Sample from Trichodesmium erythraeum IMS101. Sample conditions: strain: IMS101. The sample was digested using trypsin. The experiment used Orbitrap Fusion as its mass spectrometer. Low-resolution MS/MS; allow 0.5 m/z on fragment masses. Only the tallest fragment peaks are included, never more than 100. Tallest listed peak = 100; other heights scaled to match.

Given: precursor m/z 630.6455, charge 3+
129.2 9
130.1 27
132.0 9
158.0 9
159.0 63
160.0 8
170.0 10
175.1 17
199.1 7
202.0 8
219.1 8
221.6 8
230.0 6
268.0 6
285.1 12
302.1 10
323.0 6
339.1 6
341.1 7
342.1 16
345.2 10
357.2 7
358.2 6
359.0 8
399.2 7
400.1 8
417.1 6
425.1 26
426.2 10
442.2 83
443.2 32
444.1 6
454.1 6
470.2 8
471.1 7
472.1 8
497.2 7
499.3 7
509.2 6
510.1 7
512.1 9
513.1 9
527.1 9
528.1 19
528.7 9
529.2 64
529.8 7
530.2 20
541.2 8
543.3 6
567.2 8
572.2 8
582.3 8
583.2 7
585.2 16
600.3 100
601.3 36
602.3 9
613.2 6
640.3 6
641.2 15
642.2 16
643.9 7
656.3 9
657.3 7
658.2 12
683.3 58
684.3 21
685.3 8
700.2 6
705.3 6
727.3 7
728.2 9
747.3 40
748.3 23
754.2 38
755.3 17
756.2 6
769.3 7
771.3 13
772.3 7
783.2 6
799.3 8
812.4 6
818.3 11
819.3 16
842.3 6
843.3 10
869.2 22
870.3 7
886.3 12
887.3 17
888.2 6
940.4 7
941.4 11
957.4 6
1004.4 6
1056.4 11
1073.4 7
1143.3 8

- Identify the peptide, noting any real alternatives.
  #1 WDDKLLDWAM[Oxidation]ASPGLR, 99%

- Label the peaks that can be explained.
  175.1 y1
345.2 y3
442.2 y4
221.6 y4^2
529.2 y5
600.3 y6
747.3 y7
818.3 y8
1004.4 y9
302.1 b2
417.1 b3
658.2 b5
771.3 b6
886.3 b7
572.2 b9^2
158.0 y1-NH3
582.3 y6-H2O
399.2 b3-H2O
527.1 b4-H2O
640.3 b5-H2O
641.2 b5-NH3
754.2 b6-NH3
159.0 imm. W
443.2 y4 isotope
601.3 y6 isotope
748.3 y7 isotope
755.3 b6-NH3 isotope
772.3 b6 isotope

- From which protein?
  L-glutamate gamma-semialdehyde dehydrogenase (Tery_3446, Q10YY5), residues 42 to 57.

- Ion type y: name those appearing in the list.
  y1, y3, y4, y5, y6, y7, y8 and y9.

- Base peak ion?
  The peak at m/z 600.3 belongs to y6, i.e. the last 6 residues (ASPGLR), charge 1+.